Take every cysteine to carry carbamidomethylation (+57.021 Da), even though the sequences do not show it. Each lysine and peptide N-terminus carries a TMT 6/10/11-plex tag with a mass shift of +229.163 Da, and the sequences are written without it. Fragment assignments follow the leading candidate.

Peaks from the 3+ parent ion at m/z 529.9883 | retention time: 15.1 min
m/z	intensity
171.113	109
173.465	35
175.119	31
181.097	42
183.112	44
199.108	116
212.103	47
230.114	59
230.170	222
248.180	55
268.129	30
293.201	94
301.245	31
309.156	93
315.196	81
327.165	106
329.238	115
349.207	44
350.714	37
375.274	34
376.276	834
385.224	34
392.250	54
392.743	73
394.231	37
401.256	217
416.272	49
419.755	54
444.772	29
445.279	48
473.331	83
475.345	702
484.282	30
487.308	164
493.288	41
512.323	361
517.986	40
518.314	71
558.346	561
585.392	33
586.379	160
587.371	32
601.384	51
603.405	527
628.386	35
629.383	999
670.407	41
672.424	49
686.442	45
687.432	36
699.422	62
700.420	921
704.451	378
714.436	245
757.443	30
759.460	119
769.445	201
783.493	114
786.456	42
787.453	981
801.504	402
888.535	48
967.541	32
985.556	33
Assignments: b5+ 629.383, b7+ 787.453, b6+ 700.420, y1+ 376.276, y2+ 475.345, b4+ 558.346, y3+ 603.405, y5+ 801.504, y4+ 704.451, intact tag 230.170, y5++ 401.256, b7-H2O+ 769.445, b3+ 487.308, y3-NH3+ 586.379, a7+ 759.460, internal PT 199.108, b1+ 329.238, y5-H2O+ 783.493, internal PT-CO 171.113, internal PTQ 327.165, internal PTQ-H2O 309.156, y5-NH3++ 392.743, internal TQ 230.114, y5-H2O++ 392.250, a5+ 601.384, b2+ 416.272, a6+ 672.424, y6+ 888.535, internal TQ-H2O 212.103, y4-H2O+ 686.442, internal PT-H2O 181.097, y3-H2O+ 585.392, b9+ 985.556, b9-H2O+ 967.541, a1+ 301.245, y6++ 444.772
Best candidate: VSAAAASPTQVK
Reliability: 99%
Chemical formula: C64[13C]8H124N16[15N]2O21; Calculated monoisotopic mass: 1586.9398 Da; Specificity: one end was not made by the enzyme; Order not fixed by the main ion series: none

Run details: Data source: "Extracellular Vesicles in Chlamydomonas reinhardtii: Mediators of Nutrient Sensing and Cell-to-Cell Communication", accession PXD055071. The sample is from Chlamydomonas reinhardtii. Recorded for this sample: material: extracellular vesicles from culture medium. Protease: trypsin. The spectra come from Orbitrap Fusion, and fragmentation was by HCD.